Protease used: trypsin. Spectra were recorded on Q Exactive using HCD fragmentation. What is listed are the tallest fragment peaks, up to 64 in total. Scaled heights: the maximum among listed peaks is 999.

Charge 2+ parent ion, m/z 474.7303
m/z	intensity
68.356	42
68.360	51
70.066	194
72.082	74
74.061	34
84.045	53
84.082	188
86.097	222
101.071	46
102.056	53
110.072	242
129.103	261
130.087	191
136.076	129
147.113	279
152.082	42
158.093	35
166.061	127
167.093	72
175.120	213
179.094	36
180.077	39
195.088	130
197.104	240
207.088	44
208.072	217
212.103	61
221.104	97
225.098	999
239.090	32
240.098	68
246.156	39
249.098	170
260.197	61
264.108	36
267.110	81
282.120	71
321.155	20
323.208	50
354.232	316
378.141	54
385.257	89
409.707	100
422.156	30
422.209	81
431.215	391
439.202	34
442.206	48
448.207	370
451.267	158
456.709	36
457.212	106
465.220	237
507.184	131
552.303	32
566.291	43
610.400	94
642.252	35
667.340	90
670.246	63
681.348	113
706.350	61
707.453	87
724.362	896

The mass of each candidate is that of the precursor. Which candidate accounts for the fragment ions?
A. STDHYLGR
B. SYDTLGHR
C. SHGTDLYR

C. Matching the b and y ions to the spectrum gives 2 for A, 2 for B and 8 for C.

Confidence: 0.99
Fragment ions: 74.061 imm(T); 86.097 imm(L/I); 110.072 imm(H); 136.076 imm(Y); 158.093 y1-NH3; 167.093 int(HG-CO); 175.120 y1; 195.088 int(HG); 197.104 a2; 207.088 b2-H2O; 225.098 b2; 264.108 b3-H2O; 282.120 b3; 321.155 y2-NH3; 422.209 y7-H2O 2+; 431.215 y7 2+; 451.267 y3; 566.291 y4; 667.340 y5; 706.350 y6-H2O; 724.362 y6